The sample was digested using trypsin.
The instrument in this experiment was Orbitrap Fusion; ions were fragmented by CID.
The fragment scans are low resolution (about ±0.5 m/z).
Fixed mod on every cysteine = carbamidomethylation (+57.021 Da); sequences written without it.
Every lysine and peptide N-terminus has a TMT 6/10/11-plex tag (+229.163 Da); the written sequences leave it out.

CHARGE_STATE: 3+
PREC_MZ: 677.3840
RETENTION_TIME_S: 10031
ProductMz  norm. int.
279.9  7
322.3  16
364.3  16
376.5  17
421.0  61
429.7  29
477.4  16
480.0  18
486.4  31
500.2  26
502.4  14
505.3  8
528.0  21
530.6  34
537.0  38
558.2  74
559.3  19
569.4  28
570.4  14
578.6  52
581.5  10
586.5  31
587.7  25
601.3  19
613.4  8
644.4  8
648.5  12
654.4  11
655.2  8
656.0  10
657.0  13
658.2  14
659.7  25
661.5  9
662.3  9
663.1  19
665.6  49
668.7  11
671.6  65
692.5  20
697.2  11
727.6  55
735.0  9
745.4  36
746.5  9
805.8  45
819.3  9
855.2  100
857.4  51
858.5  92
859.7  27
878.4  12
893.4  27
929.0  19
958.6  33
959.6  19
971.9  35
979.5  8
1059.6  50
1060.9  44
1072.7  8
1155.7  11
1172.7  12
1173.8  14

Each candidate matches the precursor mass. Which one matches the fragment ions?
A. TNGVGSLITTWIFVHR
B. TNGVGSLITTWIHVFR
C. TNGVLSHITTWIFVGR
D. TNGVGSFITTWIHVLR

Best fit: B

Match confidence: near certain, 99%
Peaks accounted for:
279.9 → y(4)(2+)
322.3 → y(2)
421.0 → y(3)
477.4 → b(8)-18(2+) or y(12)(3+)
480.0 → y(7)(2+)
486.4 → b(8)(2+)
502.4 → b(3)
528.0 → b(9)-18(2+)
530.6 → y(8)(2+)
537.0 → b(9)(2+)
558.2 → y(4)
559.3 → y(4) M+1
601.3 → b(4)
654.4 → y(5)-17
658.2 → b(5)
745.4 → b(6)
746.5 → b(6) M+1
805.8 → b(13)(2+)
855.2 → b(14)(2+)
857.4 → y(6)
858.5 → b(7)
929.0 → b(15)(2+)
958.6 → y(7)
959.6 → y(7) M+1
1059.6 → y(8)
1072.7 → b(9)
1155.7 → b(10)-18 or y(9)-17
1172.7 → y(9)
1173.8 → b(10)